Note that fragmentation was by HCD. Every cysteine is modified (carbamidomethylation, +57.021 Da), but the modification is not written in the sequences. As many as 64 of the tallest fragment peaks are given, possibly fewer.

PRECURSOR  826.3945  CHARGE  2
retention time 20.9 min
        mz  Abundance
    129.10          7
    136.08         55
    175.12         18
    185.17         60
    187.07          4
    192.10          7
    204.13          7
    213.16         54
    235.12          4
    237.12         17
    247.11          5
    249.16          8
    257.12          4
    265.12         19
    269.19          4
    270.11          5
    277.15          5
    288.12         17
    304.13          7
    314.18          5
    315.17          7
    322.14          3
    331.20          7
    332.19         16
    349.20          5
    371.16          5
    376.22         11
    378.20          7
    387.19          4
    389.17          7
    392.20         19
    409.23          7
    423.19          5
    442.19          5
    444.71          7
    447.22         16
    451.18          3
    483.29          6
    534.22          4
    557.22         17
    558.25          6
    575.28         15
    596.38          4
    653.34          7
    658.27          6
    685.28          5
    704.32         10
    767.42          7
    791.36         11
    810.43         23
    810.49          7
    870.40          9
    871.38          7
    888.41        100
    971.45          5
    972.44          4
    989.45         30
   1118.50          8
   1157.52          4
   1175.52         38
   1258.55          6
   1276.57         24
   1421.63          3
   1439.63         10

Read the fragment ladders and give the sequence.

The neutral mass is 1650.774 Da for the 2+ precursor at m/z 826.3945.

y ladder (C-terminus first), start = water + proton (19.018):
y2 204.13: +185.11 = tentatively G + K, order unknown
y3 332.19: +128.06 = Q
y4 447.22: +115.03 = D
y5 575.28: +128.06 = Q
y6 704.32: +129.04 = E
y7 791.36: +87.04 = S
y8 888.41: +97.05 = P
y9 989.45: +101.04 = T
y10 1118.50: +129.05 = E
y11 1175.52: +57.02 = G
y12 1276.57: +101.05 = T
y13 1439.63: +163.06 = Y
Spacing between the final y ion and MH+: 212.15 = tentatively L/I + V, order unknown

Stepping through the b ions from the N-terminus, beginning from a proton (1.007):
b2 213.16: +212.15 = tentatively L/I + V, order unknown
b3 376.22: +163.06 = Y

The steps fix (212.15 Da)YTGETPSEQDQ(185.11 Da), where a mass stands for residues that they leave open.

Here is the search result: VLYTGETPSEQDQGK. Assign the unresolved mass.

212.15 = VL (calculated 212.152)
185.11 = GK (calculated 185.116)
Peptide mass: 1650.774 Da (calculated).

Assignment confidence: 99%
Fragment assignments: y2 (204.13); y3 (332.19); y4 (447.22); y5 (575.28); y6 (704.32); y7 (791.36); y8 (888.41); y8^2 (444.71); y9 (989.45); y10 (1118.50); y11 (1175.52); y12 (1276.57); y13 (1439.63); b2 (213.16); b3 (376.22); y1-H2O (129.10); y3-H2O (314.18); y3-NH3 (315.17); y5-NH3 (558.25); y8-H2O (870.40); y8-NH3 (871.38); y12-H2O (1258.55); y13-H2O (1421.63); a2 (185.17); GE internal (187.07); YT-CO internal (237.12); YT-H2O internal (247.11); LY-CO internal (249.16); YT internal (265.12); TGE-H2O internal (270.11); LY internal (277.15); TGE internal (288.12); YTG-H2O internal (304.13); YTG internal (322.14); LYT internal (378.20); TGET internal (389.17); PSEQ internal (442.19); YTGE internal (451.18); PSEQD internal (557.22); PSEQDQ internal (685.28); immonium Y (136.08)